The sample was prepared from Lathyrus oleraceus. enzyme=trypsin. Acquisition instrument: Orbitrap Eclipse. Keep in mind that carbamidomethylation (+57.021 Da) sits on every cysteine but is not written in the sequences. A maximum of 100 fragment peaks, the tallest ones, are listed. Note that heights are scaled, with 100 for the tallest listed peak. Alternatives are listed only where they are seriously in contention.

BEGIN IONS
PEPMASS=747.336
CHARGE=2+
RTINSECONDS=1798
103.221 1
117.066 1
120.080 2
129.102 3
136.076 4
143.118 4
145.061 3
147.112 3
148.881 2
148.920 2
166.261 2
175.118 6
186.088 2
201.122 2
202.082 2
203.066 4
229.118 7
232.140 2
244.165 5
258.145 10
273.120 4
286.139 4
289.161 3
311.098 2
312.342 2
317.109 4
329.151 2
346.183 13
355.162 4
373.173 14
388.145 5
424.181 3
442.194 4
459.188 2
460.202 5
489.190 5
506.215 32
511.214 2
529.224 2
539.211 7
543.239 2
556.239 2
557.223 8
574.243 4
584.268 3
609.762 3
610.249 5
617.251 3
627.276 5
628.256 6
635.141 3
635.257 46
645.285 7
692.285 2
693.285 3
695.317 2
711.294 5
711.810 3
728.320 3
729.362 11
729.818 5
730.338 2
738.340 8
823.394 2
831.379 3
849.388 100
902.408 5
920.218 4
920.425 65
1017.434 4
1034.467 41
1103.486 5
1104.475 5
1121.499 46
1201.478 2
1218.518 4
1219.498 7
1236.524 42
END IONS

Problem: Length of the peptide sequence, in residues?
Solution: Its length is 15 residues.

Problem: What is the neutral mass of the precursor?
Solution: The expression (m/z − 1.00728) × 2 evaluates to 1492.657 Da.

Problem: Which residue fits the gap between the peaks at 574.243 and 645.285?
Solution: The gap equals 71.042 and corresponds to alanine (A), which has a residue mass of 71.037.

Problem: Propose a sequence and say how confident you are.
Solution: SGIDSNATLECGGGR
Confidence in the match: 0.99

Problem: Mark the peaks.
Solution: 117.066 -> a2 | 145.061 -> b2 | 175.118 -> y1 | 186.088 -> internal-NA | 201.122 -> internal-ID-CO | 202.082 -> internal-SN | 203.066 -> internal-DS | 229.118 -> internal-ID | 232.140 -> y2 | 258.145 -> b3 | 273.120 -> internal-SNA | 286.139 -> internal-GID | 289.161 -> y3 | 317.109 -> internal-DSN | 346.183 -> y4 | 355.162 -> b4-H2O | 373.173 -> b4 | 388.145 -> internal-DSNA | 442.194 -> b5-H2O | 460.202 -> b5 | 489.190 -> y5-NH3 | 506.215 -> y5 | 556.239 -> b6-H2O | 557.223 -> b6-NH3 | 574.243 -> b6 | 609.762 -> y12-H2O^2 | 610.249 -> y12-NH3^2 | 617.251 -> y6-H2O | 627.276 -> b7-H2O | 628.256 -> b7-NH3 | 635.257 -> y6 | 645.285 -> b7 | 728.320 -> b8-H2O | 831.379 -> y8-H2O | 849.388 -> y8 | 902.408 -> y9-H2O | 920.425 -> y9 | 1017.434 -> y10-NH3 | 1034.467 -> y10 | 1103.486 -> y11-H2O | 1104.475 -> y11-NH3 | 1121.499 -> y11 | 1218.518 -> y12-H2O | 1219.498 -> y12-NH3 | 1236.524 -> y12

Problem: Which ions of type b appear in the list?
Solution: b2, b3, b4, b5, b6 and b7.

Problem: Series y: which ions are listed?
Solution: y1, y2, y3, y4, y5, y6, y8, y9, y10, y11 and y12.

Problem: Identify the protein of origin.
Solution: aldehyde dehydrogenase (NAD(+)) (KIW84_041810, A0A9D4XAY2, Pisum sativum), residues 402 to 416.